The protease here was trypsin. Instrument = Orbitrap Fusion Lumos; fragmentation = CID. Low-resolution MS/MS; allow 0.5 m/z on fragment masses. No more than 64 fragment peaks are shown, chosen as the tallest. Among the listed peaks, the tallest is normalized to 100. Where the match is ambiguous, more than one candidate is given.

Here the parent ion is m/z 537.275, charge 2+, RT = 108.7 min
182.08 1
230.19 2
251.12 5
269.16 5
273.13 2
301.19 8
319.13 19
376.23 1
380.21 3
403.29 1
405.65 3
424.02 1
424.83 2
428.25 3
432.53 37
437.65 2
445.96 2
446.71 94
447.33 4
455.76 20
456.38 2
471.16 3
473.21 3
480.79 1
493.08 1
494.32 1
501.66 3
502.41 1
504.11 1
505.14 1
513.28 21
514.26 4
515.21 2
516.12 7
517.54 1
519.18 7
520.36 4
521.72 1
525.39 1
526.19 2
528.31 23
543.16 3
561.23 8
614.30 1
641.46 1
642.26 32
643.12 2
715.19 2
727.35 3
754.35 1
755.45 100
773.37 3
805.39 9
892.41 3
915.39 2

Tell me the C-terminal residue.
It is tyrosine (Y).

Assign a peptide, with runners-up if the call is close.
(tmt)-APDELHY [98%]

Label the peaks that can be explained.
319.13 y2, 561.23 y4, 773.37 y6, 301.19 b1, 513.28 b3, 642.26 b4, 755.45 b5, 892.41 b6, 446.71 b6^2, 543.16 y4-H2O, 380.21 b2-H2O, 727.35 a5, 528.31 precursor-H2O^2, 514.26 b3 M+1, 643.12 b4 M+1

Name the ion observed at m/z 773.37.
At m/z 773.37 the ion is y6, which denotes the last 6 residues (PDELHY), charge 1+.

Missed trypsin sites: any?
There are none.